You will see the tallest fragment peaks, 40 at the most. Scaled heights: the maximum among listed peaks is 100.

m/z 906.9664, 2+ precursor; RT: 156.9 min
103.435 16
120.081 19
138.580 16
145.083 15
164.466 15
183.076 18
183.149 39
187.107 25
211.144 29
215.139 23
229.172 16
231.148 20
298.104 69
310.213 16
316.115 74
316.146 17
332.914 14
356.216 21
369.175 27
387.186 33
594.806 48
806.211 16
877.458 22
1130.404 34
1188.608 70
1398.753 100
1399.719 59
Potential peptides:
* EADVPLPDVIESGISSGK 0.60
Neutral mass: 1811.918 Da
Peak identities: 183.076 = b2-H2O | 183.149 = internal-PL-CO | 187.107 = y2-NH3 | 211.144 = internal-PL | 298.104 = b3-H2O | 310.213 = internal-VPL | 316.115 = b3 | 387.186 = internal-IESG | 594.806 = y12^2 | 877.458 = y9 | 1188.608 = y12 | 1398.753 = y14

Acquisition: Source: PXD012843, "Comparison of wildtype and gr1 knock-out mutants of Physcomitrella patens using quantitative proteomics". The sample originates from Physcomitrium patens. The study asks how loss of the plastid/mitochondrial glutathione reductase GR1 affects the moss proteome and redox balance. Wild-type background (redox sensor line) and gr1 knockout protonema were metabolically labelled with 15N and mixed, under low light or after 1 h of high light, with one label swap per light condition. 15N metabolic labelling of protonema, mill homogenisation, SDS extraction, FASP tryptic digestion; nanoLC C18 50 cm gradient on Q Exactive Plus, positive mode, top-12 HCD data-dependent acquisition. Sample conditions: material: protonema; treatment: high light; time: 1 h; mixed genotypes: wild type background (plastid roGFP2 sensor line) and gr1 knockout. The protease used was trypsin. The method of fragmentation was HCD.